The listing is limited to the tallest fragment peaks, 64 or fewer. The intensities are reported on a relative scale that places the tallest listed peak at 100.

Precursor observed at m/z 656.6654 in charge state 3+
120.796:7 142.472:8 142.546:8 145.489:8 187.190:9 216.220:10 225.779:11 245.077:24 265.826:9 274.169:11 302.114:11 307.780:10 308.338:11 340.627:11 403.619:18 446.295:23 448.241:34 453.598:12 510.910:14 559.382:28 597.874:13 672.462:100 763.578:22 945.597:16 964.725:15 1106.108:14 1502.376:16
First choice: DGIDEMSSTSSSVLLSVLK
Assignment confidence: 0.60
Next best: another sequence or form 0.40
Fragment annotation: 446.295 is y4, 559.382 is y5, 672.462 is y6, 945.597 is y9

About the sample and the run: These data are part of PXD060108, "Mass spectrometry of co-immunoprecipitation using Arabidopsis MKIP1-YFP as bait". The sample derives from Arabidopsis thaliana. Soluble leaf proteins immunoprecipitated with anti-YFP µMACS beads; TCA precipitation, microwave trypsin digestion, optional Phoenix cleanup; nanoAcquity C18 90-min gradient, Q Exactive DDA top12 HCD; MaxQuant. Sample details: strain: Col-0; extract: anti-YFP co-immunoprecipitate. Digested with trypsin. Acquisition instrument: Q Exactive. Fragments with a clear isotope pattern were recalculated as singly charged ions.